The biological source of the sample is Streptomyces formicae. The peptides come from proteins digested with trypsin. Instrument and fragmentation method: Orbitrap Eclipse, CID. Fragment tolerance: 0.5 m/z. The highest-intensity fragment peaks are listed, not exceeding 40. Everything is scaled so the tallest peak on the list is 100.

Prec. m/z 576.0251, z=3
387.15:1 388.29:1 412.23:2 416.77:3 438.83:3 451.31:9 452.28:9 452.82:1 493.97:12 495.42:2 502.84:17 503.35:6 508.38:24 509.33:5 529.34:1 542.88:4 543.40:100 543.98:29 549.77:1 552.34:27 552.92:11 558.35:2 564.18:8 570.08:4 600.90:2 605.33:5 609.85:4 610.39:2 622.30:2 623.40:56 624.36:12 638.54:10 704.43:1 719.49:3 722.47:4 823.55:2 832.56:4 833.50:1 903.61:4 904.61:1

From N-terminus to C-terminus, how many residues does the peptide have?
11 residues.

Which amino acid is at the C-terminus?
Lysine, symbol K.

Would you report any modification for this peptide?
Yes. Modification entry: a TMTpro tag on the N-terminus and a TMTpro tag on K11.

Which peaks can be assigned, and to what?
y1 at 451.31; y2 at 508.38; y3 at 623.40; y4 at 722.47; y5 at 823.55; y5²⁺ at 412.23; b4 at 719.49; b5 at 832.56; b5²⁺ at 416.77; b6 at 903.61; b6²⁺ at 452.28; b7²⁺ at 502.84; b8²⁺ at 552.34; b9²⁺ at 609.85; b10²⁺ at 638.54; y3-H2O at 605.33; y6-H2O²⁺ at 438.83; y7-H2O²⁺ at 495.42; b7-H2O²⁺ at 493.97; b8-H2O²⁺ at 543.40; b9-H2O²⁺ at 600.90; y2 M+1 at 509.33; y3 M+1 at 624.36; b5 M+1 at 833.50; b6 M+1 at 904.61

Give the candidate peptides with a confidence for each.
(+304.21)-TLTVIATVDGK(+304.21)
Probability correct: 0.99

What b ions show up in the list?
b4, b5, b6, b7, b8, b9 and b10.

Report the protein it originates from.
TldE/PmbA family protein, Actinobacterial subgroup (KY5_1722, A0A291Q4N7), residues 53 to 63.